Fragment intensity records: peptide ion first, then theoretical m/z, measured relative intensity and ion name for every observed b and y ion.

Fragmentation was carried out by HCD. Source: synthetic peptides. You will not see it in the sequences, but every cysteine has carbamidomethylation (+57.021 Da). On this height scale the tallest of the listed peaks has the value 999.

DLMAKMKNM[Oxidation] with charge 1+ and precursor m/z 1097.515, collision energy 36
166.053 90 y1
229.118 659 b2
280.096 210 y2
360.159 999 b3
408.191 310 y3
431.196 599 b4
539.232 310 y4
559.291 160 b5
667.327 140 y5
690.331 689 b6
738.364 90 y6
818.426 220 b7
869.404 50 y7
932.469 150 b8

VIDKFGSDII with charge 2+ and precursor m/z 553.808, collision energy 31
132.102 480 y1
213.160 220 b2
245.186 70 y2
328.187 50 b3
431.719 50 b8++
456.282 80 b4
504.274 40 y9++
603.350 130 b5
660.372 60 b6
747.404 40 b7
779.430 70 y7
862.430 999 b8
894.457 559 y8
975.515 140 b9
1007.541 120 y9

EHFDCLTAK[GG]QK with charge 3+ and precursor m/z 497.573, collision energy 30
147.113 230 y1
267.109 250 b2
275.171 160 y2
345.201 60 y5++
414.177 110 b3
517.309 539 y3
529.204 140 b4
588.346 839 y4
689.235 709 b5
689.394 999 y5
802.319 200 b6

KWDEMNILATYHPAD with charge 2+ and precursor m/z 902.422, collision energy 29
205.082 40 y2
302.135 999 y3
315.182 80 b2
430.208 90 b3
439.194 220 y4
515.755 40 b8++
551.273 20 b9++
559.251 50 b4
601.797 30 b10++
602.257 70 y5
690.292 70 b5
703.305 140 y6
751.858 270 b12++
774.342 180 y7
800.385 40 b13++
804.334 50 b6
835.903 110 b14++
838.375 20 y14++
887.426 260 y8
917.419 160 b7
1000.510 70 y9
1030.503 110 b8
1101.540 100 b9
1114.553 100 y10
1202.587 90 b10
1245.593 70 y11
1365.651 130 b11
1374.636 50 y12
1489.663 60 y13
1502.710 100 b12

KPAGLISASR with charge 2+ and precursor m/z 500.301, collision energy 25
175.119 40 y1
226.155 190 b2
262.151 10 y2
297.192 60 b3
333.188 30 y3
354.214 20 b4
420.220 120 y4
436.253 999 y9++
467.298 90 b5
533.304 210 y5
580.382 40 b6
646.388 50 y6
667.414 10 b7
703.410 250 y7
774.447 500 y8
825.483 30 b9
871.500 999 y9